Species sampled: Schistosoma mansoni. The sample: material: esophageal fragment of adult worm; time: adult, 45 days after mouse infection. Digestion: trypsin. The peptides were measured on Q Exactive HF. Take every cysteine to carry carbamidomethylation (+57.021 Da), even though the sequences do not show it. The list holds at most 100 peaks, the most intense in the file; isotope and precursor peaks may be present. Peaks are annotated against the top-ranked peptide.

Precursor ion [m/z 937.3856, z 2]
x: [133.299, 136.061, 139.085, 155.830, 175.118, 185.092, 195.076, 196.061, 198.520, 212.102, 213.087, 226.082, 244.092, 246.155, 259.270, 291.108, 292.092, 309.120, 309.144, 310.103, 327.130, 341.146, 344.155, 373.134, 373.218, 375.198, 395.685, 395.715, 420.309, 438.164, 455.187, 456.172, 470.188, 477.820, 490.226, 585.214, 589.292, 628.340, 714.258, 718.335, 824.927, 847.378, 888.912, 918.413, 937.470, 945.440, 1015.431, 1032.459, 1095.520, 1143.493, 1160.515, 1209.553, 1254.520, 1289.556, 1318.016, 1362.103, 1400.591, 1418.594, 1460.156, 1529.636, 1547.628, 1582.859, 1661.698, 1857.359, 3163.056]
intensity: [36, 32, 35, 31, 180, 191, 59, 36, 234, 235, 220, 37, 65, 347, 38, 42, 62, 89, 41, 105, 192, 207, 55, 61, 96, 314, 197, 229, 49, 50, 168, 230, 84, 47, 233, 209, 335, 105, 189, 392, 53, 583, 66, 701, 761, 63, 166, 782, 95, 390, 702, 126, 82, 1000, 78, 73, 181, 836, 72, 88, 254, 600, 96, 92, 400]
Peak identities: 175.118 = y1; 185.092 = a2; 195.076 = b2-18; 212.102 = internal-PN; 213.087 = b2; 226.082 = internal-NE-18; 244.092 = internal-NE; 246.155 = y2; 309.120 = b3-18; 310.103 = b3-17; 327.130 = b3; 341.146 = internal-PNE; 373.134 = internal-NEE; 375.198 = y3; 438.164 = b4-18; 456.172 = b4; 470.188 = internal-PNEE; 490.226 = y4; 585.214 = b5; 589.292 = y5; 714.258 = b6; 718.335 = y6; 847.378 = y7; 918.413 = y8; 1015.431 = y9-17; 1032.459 = y9; 1143.493 = y10-17; 1160.515 = y10; 1289.556 = y11; 1400.591 = y12-18; 1418.594 = y12; 1529.636 = y13-18; 1661.698 = y14
Potential peptides:
#1 DPNEEEQNAEEVDEAR, probability 99%
PTMs: none | Molecular formula: C73H112N22O36 | Cleavages seen: 14 of 15 | From protein: Small ribosomal subunit protein uS2 (A0A3Q0KTS6) | Protein's organism: Schistosoma mansoni | Precursor neutral mass: 1872.757 Da